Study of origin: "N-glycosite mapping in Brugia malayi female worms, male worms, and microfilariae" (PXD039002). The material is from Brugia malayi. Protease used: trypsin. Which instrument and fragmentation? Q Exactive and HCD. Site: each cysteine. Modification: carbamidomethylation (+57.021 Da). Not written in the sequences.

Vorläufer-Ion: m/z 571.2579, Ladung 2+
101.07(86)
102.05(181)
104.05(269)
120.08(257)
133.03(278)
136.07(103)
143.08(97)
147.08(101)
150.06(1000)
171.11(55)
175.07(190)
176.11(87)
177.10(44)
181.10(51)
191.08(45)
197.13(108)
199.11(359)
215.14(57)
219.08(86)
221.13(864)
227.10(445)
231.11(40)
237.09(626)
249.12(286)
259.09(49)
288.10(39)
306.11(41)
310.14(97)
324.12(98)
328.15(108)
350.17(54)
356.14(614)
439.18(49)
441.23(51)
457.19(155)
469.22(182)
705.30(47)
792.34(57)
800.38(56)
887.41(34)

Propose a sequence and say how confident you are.
TFTPEEISSM, 99%

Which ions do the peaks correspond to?
150.06,y1
237.09,y2
324.12,y3
792.34,y7
249.12,b2
350.17,b3
705.30,b6
219.08,y2-H2O
306.11,y3-H2O
231.11,b2-H2O
800.38,b7-H2O
887.41,b8-H2O
221.13,a2
147.08,internal-SS-CO
171.11,internal-TP-CO
175.07,internal-SS
181.10,internal-TP-H2O
199.11,internal-TP
227.10,internal-PE
259.09,internal-EE
310.14,internal-TPE-H2O
328.15,internal-TPE
356.14,internal-PEE
457.19,internal-TPEE
469.22,internal-PEEI
102.05,imm(E)
104.05,imm(M)
120.08,imm(F)

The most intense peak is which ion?
Ion: y1. m/z: 150.06. Corresponds to the last residue (M), charge 1+.